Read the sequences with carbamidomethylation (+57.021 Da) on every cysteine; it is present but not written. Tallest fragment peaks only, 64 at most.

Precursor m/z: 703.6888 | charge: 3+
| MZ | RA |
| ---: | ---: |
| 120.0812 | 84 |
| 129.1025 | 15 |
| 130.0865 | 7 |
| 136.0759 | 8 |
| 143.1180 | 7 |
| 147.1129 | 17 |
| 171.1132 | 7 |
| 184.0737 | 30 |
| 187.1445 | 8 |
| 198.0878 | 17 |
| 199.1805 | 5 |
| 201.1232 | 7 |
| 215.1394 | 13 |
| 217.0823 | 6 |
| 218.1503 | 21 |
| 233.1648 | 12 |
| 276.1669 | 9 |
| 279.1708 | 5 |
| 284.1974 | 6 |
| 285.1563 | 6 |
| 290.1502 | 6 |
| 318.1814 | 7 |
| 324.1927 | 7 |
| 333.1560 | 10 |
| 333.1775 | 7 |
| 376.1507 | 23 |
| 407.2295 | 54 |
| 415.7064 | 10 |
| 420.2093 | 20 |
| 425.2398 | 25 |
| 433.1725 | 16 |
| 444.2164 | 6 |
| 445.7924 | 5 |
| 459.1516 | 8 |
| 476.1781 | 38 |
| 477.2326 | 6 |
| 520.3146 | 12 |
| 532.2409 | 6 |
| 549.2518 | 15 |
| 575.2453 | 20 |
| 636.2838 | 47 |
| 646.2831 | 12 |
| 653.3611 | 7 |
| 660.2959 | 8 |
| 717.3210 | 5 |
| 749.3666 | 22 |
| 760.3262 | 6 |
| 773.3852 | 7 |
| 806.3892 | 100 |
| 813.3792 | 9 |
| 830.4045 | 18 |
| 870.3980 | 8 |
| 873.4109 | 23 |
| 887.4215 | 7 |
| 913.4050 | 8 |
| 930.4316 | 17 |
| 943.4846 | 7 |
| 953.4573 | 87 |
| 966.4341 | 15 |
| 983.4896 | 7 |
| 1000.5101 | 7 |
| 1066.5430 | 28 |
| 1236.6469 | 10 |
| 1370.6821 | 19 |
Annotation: 147.1129 (y1), 218.1503 (y2), 333.1775 (y3), 420.2093 (y4), 549.2518 (y5), 636.2838 (y6), 749.3666 (y7), 806.3892 (y8), 953.4573 (y9), 477.2326 (y9^2), 1066.5430 (y10), 1236.6469 (y12), 198.0878 (b2), 476.1781 (b4), 575.2453 (b5), 646.2831 (b6), 760.3262 (b7), 873.4109 (b8), 930.4316 (b9), 129.1025 (y1-H2O), 130.0865 (y1-NH3), 201.1232 (y2-NH3), 913.4050 (b9-NH3), 333.1560 (a3), 143.1180 (int. VA-CO), 171.1132 (int. VA), 217.0823 (int. SE), 284.1974 (int. LGL), 285.1563 (int. VAN), 318.1814 (int. LFG), 376.1507 (int. PYD), 660.2959 (int. PYDVAN), 120.0812 (immonium F), 136.0759 (immonium Y)
Top hit: [+43.0058]-GPYDVANLGLLFGLSESDAK (0.99)
Modifications: carbamylation on the N-terminus; Elemental formula: C94H145N23O32; Source protein: Ribonuclease P protein subunit p30 (RPP30, P78346); Organism: Homo sapiens; Observed mass: 2108.045 Da

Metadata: Sampled organism(s): Homo sapiens. Sample details: material: bladder tissue; method: LC-MS/MS, Q Exactive HF. The digest was prepared with trypsin. The technique used to fragment the peptides was HCD.